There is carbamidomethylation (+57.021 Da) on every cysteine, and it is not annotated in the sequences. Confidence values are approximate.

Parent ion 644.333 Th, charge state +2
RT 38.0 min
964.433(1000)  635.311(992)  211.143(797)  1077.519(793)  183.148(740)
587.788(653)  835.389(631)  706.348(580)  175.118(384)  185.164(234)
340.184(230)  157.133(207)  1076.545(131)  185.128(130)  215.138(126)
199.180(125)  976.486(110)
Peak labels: [(175.118, "y1"), (635.311, "y5"), (706.348, "y6"), (835.389, "y7"), (964.433, "y8"), (1077.519, "y9"), (587.788, "y10++"), (211.143, "b2"), (183.148, "a2"), (340.184, "internal PLE")]
Possible identities:
* LPLEEAPEAYR	99%
Intensity explained: 86%
Backbone bonds with an ion: 7 of 10
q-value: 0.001
Measured neutral mass: 1286.651 Da

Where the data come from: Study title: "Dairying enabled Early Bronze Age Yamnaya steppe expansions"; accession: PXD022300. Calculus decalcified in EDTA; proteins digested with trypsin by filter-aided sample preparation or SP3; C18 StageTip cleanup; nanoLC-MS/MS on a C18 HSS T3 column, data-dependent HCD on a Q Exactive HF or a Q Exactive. The sample: organism: Homo sapiens; material: dental calculus (ancient). Proteins were subjected to digestion with trypsin. Instrument used: Q Exactive HF.